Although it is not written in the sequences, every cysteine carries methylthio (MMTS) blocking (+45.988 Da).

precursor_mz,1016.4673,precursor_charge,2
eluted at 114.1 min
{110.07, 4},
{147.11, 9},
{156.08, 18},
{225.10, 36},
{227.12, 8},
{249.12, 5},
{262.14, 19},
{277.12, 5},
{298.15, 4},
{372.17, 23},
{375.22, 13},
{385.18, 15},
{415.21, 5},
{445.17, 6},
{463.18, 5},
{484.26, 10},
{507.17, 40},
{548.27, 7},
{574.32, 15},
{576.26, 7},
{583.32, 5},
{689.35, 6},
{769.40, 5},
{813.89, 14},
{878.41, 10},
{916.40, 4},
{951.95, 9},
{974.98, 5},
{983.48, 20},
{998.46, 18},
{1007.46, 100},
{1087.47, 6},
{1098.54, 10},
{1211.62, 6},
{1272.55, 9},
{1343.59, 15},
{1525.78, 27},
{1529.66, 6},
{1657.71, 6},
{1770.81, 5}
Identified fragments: 147.11 is y(1) +K, 262.14 is y(2) +D, 375.22 is y(3) +I, 574.32 is y(5) +AQ, 1087.47 is y(10), 1272.55 is y(12) +NA, 1343.59 is y(13) +A, 813.89 is y(16)++ +GLL, 878.41 is y(17)++ +E, 951.95 is y(18)++ +F, 277.12 is b(2) +EF, 463.18 is b(4) +EG, 689.35 is b(6) +LL, 1529.66 is b(15), 1657.71 is b(16) +Q, 1770.81 is b(17) +I, 445.17 is b(4)-H2O, 249.12 is a(2), 1007.46 is precursor-H2O++
Best hit: EFEGLLANAGSMTDAQIDK plus a sodium ion in place of a proton (+21.982 Da), site not determined, strong, 90%
Taxon: Heligmosomoides polygyrus | Measured neutral mass: 2030.920 Da

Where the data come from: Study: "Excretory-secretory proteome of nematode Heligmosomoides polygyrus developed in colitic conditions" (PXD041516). Source species: Heligmosomoides polygyrus bakeri. Sample details: material: excretory-secretory products; time: L4 stage (6 days post infection). The digesting enzyme was trypsin. Source instrument: LTQ Orbitrap Elite.